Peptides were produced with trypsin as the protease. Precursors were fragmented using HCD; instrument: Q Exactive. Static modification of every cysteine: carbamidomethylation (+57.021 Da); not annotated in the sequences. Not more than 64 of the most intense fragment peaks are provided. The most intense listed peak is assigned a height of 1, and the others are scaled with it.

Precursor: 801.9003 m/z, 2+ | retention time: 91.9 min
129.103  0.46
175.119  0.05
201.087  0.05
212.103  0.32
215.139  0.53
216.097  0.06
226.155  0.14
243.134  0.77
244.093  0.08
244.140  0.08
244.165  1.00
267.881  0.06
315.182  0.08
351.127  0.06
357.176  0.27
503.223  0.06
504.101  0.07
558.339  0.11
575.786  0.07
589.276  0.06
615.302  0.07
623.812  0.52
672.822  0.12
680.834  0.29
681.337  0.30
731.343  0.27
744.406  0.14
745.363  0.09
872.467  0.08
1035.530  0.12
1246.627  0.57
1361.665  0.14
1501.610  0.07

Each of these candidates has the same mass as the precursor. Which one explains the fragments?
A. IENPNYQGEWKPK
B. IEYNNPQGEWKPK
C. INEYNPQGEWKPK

The answer is IENPNYQGEWKPK, option A. Counting the matched b and y ions gives 12 for A, 8 for B and 9 for C.

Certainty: 0.99
Peak assignments: 129.103 [y1-H2O+]; 212.103 [internal-NP]; 215.139 [a2+]; 216.097 [internal-EN-CO]; 226.155 [y2-H2O+]; 243.134 [b2+]; 244.093 [internal-EN]; 244.165 [y2+]; 315.182 [internal-WK]; 357.176 [b3+]; 503.223 [internal-PNYQ]; 558.339 [y4+]; 615.302 [y10-NH3++]; 623.812 [y10++]; 680.834 [y11++]; 681.337 [y11++ isotope]; 731.343 [b6+]; 744.406 [y6+]; 745.363 [y12++]; 872.467 [y7+]; 1035.530 [y8+]; 1246.627 [y10+]